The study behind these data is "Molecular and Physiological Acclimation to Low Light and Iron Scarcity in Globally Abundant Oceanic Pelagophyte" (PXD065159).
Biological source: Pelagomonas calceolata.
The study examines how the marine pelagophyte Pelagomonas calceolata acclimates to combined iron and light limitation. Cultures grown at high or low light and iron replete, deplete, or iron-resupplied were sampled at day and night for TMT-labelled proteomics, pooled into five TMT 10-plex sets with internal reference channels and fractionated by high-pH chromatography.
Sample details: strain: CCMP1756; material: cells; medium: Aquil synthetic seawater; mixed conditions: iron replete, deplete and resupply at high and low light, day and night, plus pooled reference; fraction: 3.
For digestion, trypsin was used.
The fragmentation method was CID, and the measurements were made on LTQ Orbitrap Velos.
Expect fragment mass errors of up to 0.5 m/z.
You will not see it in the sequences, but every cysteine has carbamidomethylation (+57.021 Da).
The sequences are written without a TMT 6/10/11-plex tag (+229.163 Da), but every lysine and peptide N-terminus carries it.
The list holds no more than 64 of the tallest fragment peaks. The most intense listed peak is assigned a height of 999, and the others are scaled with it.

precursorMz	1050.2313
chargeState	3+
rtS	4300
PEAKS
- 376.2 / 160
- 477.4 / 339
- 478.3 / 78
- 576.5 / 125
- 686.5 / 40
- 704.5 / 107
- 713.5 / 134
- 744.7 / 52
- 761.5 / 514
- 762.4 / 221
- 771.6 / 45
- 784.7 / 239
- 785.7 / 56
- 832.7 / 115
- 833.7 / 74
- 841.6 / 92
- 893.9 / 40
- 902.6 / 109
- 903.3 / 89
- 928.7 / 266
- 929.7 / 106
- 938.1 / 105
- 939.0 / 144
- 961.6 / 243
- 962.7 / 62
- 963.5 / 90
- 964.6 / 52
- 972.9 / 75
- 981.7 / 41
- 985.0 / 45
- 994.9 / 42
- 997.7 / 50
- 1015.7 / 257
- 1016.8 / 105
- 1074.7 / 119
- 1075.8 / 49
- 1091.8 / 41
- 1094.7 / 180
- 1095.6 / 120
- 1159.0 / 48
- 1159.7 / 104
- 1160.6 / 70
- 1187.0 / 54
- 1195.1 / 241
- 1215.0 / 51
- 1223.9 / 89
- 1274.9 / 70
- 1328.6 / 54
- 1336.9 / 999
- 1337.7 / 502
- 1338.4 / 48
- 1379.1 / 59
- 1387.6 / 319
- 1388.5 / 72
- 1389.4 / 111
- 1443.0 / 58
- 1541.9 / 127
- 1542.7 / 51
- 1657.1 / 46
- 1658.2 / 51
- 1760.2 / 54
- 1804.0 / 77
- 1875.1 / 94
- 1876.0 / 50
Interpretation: LEQLAGSSPNSEVDFASLLEAGQVTK [confident]
PTMs: only the fixed ones; Calculated monoisotopic mass: 3147.6705 Da; Backbone bonds with an ion: 18 of 25; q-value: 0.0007; Species: Pelagomonas calceolata; Measured neutral mass: 3147.672 Da
Ions assigned:
376.2  y1
477.4  y2
478.3  y2 13C
576.5  y3
686.5  y4-H2O
704.5  y4
713.5  b4
761.5  y5
762.4  y5 13C
771.6  b13(2+)
784.7  b5
785.7  b5 13C
832.7  y6
833.7  y6 13C
841.6  b6
902.6  b15(2+)
928.7  b7
929.7  b7 13C
938.1  b16(2+)
961.6  y7
962.7  y7 13C
981.7  b17(2+)
997.7  b8-H2O
1015.7  b8
1016.8  b8 13C
1074.7  y8
1075.8  y8 13C
1094.7  b19(2+) or b9-H2O
1195.1  b21(2+)
1274.9  y10
1336.9  b24(2+)
1387.6  b25(2+)
1443.0  b12
1541.9  b13
1804.0  b15
1875.1  b16
1876.0  b16 13C